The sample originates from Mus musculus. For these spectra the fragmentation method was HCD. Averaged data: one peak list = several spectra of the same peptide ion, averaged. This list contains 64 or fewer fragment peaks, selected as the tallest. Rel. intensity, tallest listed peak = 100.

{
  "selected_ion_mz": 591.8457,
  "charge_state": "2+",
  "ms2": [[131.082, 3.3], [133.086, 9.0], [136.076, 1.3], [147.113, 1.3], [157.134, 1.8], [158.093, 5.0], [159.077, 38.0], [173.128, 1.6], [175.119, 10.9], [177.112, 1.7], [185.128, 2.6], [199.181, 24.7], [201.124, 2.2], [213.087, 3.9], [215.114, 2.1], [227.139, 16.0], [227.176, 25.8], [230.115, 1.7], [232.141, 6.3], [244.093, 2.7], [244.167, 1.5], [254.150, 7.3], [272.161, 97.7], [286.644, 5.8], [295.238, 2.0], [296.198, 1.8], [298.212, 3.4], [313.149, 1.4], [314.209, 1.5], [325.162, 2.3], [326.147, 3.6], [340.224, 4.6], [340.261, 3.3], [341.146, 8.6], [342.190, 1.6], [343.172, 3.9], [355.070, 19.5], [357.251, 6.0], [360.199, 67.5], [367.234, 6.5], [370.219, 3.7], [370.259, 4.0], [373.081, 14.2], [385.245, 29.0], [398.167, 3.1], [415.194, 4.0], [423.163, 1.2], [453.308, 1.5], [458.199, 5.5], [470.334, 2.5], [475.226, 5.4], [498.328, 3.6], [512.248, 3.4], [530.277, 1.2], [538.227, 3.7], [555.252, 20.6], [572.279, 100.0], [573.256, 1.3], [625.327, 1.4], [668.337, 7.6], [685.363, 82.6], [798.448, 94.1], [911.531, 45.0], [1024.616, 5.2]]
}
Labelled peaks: {"y1": 175.119, "y2": 232.141, "y3": 360.199, "y4": 475.226, "y5": 572.279, "y5++": 286.644, "y6": 685.363, "y7": 798.448, "y8": 911.531, "y9": 1024.616, "b2": 159.077, "b3": 272.161, "b4": 385.245, "b5": 498.328, "y1-NH3": 158.093, "y2-NH3": 215.114, "y3-H2O": 342.190, "y4-NH3": 458.199, "y5-NH3": 555.252, "y6-NH3": 668.337, "b3-H2O": 254.150, "b4-H2O": 367.234, "a2": 131.082, "a3": 244.167, "a4": 357.251, "a5": 470.334, "int. AL-CO": 157.134, "int. AL": 185.128, "int. LL-CO": 199.181, "int. PD": 213.087, "int. LL": 227.176, "int. DQ": 244.093, "int. ALL": 298.212, "int. LLI": 340.261, "int. PDQ": 341.146, "int. PDQG": 398.167}
Peptide call: SALLILPDQGR (99%)
Chemical formula: C52H91N15O16
Matched intensity: 87%
Protein: Serine protease inhibitor A3K (Serpina3k, P07759)
Location: 272-282
Order not shown by the fragments: S1-A2